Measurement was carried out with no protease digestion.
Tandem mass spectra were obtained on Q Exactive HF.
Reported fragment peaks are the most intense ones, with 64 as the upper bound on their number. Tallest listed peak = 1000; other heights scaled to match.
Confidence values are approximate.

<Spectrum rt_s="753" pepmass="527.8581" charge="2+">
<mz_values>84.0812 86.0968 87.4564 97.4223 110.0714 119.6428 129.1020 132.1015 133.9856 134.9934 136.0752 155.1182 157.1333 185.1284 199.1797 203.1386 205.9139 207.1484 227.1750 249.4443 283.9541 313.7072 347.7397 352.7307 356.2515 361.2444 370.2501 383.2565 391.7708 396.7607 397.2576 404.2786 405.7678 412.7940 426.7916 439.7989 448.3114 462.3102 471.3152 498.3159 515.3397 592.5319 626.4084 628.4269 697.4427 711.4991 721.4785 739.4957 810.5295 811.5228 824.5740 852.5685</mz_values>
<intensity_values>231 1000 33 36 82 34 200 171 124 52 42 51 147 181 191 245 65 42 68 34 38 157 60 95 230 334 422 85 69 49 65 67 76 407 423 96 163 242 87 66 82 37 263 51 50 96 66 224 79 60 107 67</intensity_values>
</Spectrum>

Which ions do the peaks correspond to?
y1	132.1015
y2	203.1386
b4	498.3159
b5	626.4084
b5++	313.7072
b6	739.4957
b6++	370.2501
b7	852.5685
b7++	426.7916
b8++	462.3102
y2-H2O	185.1284
b6-H2O	721.4785
b6-H2O++	361.2444
a6	711.4991
internal-LI-CO	199.1797
internal-LI	227.1750
immonium K-NH3	84.0812
immonium L/I	86.0968

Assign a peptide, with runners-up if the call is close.
* KRNVKLIAL | 0.99

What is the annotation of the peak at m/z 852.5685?
m/z 852.5685 is due to b7, that is, the first 7 residues (KRNVKLI), charge 1+.